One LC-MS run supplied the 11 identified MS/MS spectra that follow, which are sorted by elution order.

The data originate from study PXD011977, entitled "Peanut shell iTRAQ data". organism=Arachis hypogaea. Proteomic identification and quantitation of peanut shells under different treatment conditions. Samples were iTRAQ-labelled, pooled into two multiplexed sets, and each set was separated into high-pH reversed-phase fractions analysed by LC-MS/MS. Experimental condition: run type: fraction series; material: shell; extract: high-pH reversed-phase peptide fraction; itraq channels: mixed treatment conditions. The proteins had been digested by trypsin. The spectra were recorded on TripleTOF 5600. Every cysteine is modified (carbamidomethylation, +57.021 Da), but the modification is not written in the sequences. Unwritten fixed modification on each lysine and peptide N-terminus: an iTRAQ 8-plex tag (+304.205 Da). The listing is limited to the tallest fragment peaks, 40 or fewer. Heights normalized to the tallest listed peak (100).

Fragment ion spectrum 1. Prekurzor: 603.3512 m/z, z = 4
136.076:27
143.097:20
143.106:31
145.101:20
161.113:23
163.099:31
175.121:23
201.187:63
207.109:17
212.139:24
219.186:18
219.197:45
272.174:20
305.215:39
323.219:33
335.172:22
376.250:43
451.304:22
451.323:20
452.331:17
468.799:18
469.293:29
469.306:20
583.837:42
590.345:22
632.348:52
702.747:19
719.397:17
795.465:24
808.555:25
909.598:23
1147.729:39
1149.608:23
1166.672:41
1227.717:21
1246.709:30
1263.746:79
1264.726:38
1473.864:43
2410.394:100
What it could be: {"AKEPLPPGTVLSSPRPR": "highly likely"}
Annotated peaks: 175.121 = y1 +R, 272.174 = y2 +P, 1166.672 = y11, 583.837 = y11(2+), 1263.746 = y12 +P, 1473.864 = y14 +PL, 376.250 = b1 +A, 808.555 = b2 +K, 469.306 = b3(2+) +E, 1147.729 = b5 +PL, 795.465 = y7-NH3, 1246.709 = y12-NH3, 909.598 = a3, 305.215 = tag ion

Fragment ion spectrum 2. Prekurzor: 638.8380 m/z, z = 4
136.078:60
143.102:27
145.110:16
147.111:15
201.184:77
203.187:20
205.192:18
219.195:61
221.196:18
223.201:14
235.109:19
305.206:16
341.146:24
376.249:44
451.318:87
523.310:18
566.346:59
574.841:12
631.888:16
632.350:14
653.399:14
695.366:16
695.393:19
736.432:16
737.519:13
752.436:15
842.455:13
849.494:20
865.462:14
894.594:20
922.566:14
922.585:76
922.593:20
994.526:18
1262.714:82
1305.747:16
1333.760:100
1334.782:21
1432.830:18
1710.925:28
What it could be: {"KGQPENAVYDFEDK": "almost certain"}
Annotated peaks: 451.318 = y1 +K, 566.346 = y2 +D, 695.393 = y3 +E, 842.455 = y4 +F, 737.519 = b1 +K, 922.593 = b3 +GQ, 574.841 = b5(2+) +PE, 1262.714 = b6 +N, 1333.760 = b7 +A, 1432.830 = b8 +V, 1710.925 = b10 +YD, 894.594 = a3, 341.146 = internal PEN, 136.078 = imm. Y

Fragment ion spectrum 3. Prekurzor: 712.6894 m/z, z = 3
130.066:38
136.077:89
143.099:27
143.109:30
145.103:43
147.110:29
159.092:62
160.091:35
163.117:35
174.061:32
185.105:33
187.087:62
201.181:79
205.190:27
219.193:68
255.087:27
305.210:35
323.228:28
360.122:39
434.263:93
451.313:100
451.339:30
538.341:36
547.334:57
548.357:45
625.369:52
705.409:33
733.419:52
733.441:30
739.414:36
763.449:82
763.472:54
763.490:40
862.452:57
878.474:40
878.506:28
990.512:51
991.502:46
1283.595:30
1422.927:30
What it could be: {"ELWEEYENNSSK": "almost certain"}
Annotated peaks: 451.313 = y1 +K, 538.341 = y2 +S, 625.369 = y3 +S, 739.414 = y4 +N, 434.263 = b1 +E, 547.334 = b2 +L, 733.419 = b3 +W, 862.452 = b4 +E, 991.502 = b5 +E, 1283.595 = b7 +YE, 705.409 = a3, 136.077 = imm. Y, 159.092 = imm. W, 305.210 = tag ion

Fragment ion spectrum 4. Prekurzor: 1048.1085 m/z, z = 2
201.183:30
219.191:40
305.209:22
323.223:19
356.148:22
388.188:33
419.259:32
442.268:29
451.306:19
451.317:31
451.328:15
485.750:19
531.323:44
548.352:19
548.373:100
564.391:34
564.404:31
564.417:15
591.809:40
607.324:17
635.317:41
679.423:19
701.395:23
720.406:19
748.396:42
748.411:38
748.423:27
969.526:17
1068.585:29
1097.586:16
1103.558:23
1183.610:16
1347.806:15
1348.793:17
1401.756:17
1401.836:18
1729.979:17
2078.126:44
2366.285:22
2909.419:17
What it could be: {"NSELPEEVITDLK": "almost certain"}
Annotated peaks: 451.317 = y1 +K, 564.404 = y2 +L, 679.423 = y3 +D, 419.259 = b1 +N, 748.411 = b4 +SEL, 1103.558 = b7 +PEE, 607.324 = a3

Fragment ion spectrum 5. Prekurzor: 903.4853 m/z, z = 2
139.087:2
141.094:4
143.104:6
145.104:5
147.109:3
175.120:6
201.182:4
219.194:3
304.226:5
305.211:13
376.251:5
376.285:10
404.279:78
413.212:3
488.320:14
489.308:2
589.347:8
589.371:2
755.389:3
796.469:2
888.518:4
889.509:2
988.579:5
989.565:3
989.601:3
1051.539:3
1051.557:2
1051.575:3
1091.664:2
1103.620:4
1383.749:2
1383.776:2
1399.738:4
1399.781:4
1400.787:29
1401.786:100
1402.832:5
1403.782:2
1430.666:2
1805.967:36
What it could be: {"AYTDYALDMGLIR": "highly likely"}
Annotated peaks: 175.120 = y1 +R, 589.347 = y5, 1051.557 = y9, 376.251 = b1 +A, 755.389 = b4 +YTD, 305.211 = tag ion

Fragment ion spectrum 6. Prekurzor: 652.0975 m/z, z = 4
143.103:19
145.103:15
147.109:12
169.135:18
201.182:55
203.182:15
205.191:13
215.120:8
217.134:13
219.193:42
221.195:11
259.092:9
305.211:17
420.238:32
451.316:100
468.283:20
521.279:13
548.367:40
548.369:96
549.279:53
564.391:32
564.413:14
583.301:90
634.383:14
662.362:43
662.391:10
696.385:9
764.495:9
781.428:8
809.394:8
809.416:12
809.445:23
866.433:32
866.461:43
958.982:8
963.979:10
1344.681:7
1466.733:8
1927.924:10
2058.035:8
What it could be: {"YDINEEELRPFFSLPK": "highly likely"}
Annotated peaks: 451.316 = y1 +K, 548.369 = y2 +P, 583.301 = b2 +YD, 696.385 = b3 +I, 1466.733 = b9, 2058.035 = b14, 1927.924 = b13-NH3, 963.979 = b13-H2O(2+), 305.211 = tag ion

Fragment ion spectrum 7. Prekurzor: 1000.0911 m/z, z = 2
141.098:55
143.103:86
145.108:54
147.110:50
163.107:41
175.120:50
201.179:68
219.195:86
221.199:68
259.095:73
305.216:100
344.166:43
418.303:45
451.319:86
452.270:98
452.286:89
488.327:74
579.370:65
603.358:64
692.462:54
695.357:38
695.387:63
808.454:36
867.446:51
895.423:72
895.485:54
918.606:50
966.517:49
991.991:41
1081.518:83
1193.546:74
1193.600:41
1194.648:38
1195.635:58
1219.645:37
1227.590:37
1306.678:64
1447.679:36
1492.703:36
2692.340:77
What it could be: {"FEDAQWLLIQK": "almost certain"}
Annotated peaks: 451.319 = y1 +K, 579.370 = y2 +Q, 692.462 = y3 +I, 452.286 = b1 +F, 1081.518 = b6, 305.216 = tag ion

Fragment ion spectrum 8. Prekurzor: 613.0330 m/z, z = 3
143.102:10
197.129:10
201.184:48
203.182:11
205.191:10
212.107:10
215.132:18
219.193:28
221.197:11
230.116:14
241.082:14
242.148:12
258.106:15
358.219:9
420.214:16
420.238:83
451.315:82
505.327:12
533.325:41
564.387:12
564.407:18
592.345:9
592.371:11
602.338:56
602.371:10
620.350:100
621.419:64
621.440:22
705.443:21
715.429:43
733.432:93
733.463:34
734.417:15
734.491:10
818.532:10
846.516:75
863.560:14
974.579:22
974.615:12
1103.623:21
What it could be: {"DLSLIQELGLK": "almost certain"}
Annotated peaks: 451.315 = y1 +K, 564.407 = y2 +L, 621.419 = y3 +G, 863.560 = y5 +EL, 420.238 = b1 +D, 533.325 = b2 +L, 620.350 = b3 +S, 733.432 = b4 +L, 846.516 = b5 +I, 974.579 = b6 +Q, 1103.623 = b7 +E, 602.338 = b3-H2O, 715.429 = b4-H2O, 505.327 = a2, 592.371 = a3, 705.443 = a4, 242.148 = internal IQ, 258.106 = internal QE

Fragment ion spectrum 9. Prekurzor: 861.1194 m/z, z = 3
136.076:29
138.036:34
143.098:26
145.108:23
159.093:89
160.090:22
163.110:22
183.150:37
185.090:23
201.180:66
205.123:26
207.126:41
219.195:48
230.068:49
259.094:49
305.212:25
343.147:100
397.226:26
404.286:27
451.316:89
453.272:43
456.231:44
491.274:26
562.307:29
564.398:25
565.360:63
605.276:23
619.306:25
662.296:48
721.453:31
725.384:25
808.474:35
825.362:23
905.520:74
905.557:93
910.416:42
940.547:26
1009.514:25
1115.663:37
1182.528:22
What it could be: {"EGAYWGTVAGLYVGTEYGVER": "highly likely"}
Annotated peaks: 910.416 = y8, 1009.514 = y9 +V, 491.274 = b2 +EG, 562.307 = b3 +A, 725.384 = b4 +Y, 136.076 = imm. Y, 159.093 = imm. W, 305.212 = tag ion

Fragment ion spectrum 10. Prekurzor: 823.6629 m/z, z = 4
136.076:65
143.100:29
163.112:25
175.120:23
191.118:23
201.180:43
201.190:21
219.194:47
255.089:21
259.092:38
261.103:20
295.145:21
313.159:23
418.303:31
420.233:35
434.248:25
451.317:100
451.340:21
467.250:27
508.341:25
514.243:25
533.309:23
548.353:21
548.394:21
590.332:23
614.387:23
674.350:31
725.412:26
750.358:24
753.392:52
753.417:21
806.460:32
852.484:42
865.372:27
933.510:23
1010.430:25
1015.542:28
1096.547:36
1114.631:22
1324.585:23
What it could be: {"LQESGGGYLLVPSQYAGPSFADLDESMR": "highly likely"}
Annotated peaks: 175.120 = y1 +R, 750.358 = y6, 865.372 = y7 +D, 1324.585 = y12, 418.303 = b1 +L, 933.510 = b7, 1096.547 = b8 +Y, 136.076 = imm. Y

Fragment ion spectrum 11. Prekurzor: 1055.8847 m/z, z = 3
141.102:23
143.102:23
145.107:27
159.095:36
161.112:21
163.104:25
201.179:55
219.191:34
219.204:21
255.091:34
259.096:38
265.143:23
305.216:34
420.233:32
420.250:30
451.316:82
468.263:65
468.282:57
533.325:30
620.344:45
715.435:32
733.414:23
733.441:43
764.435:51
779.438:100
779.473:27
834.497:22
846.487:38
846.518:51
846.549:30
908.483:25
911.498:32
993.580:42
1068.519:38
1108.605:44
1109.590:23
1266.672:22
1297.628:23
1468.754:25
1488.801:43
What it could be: {"DLSLLFDTGSDLTWTQCEPCAK": "almost certain"}
Annotated peaks: 451.316 = y1 +K, 779.438 = y4 +PCA, 908.483 = y5 +E, 1068.519 = y6 +C, 1297.628 = y8 +TQ, 420.233 = b1 +D, 533.325 = b2 +L, 620.344 = b3 +S, 733.441 = b4 +L, 846.518 = b5 +L, 993.580 = b6 +F, 1108.605 = b7 +D, 1266.672 = b9 +TG, 1468.754 = b11 +SD, 715.435 = b4-H2O, 159.095 = imm. W